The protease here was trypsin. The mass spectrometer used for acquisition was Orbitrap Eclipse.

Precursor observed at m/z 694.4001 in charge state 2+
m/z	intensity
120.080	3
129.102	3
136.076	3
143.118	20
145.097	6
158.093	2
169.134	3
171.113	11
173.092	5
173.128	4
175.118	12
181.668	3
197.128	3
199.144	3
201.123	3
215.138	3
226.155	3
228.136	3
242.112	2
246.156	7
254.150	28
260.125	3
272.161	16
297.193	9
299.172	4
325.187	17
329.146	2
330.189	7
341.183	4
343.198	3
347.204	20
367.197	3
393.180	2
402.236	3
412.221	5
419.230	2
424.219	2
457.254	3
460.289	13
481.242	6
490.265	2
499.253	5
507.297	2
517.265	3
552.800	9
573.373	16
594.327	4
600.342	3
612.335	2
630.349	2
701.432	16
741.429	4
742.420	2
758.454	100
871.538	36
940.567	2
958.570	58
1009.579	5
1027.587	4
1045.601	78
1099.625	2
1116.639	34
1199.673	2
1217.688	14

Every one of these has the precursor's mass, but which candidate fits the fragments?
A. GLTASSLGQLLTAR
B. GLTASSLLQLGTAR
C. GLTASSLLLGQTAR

A: GLTASSLGQLLTAR. b and y ion matches: 17 for A, 14 for B and 14 for C.

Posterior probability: 0.99
Ion assignments: a2 at 143.118; internal-TA-CO at 145.097; y1-NH3 at 158.093; b2 at 171.113; internal-TA at 173.092; internal-SL-CO at 173.128; y1 at 175.118; internal-LT-H2O at 197.128; internal-SL at 201.123; internal-LT at 215.138; internal-TAS-H2O at 242.112; y2 at 246.156; b3-H2O at 254.150; internal-TAS at 260.125; b3 at 272.161; internal-LGQ at 299.172; b4-H2O at 325.187; b4 at 343.198; y3 at 347.204; b5-H2O at 412.221; y4 at 460.289; b6-H2O at 499.253; b6 at 517.265; y5 at 573.373; y12-H2O++ at 600.342; b7-H2O at 612.335; b7 at 630.349; y6 at 701.432; y7-NH3 at 741.429; y7 at 758.454; y8 at 871.538; y9-H2O at 940.567; y9 at 958.570; y10-H2O at 1027.587; y10 at 1045.601; y11 at 1116.639; y12-H2O at 1199.673; y12 at 1217.688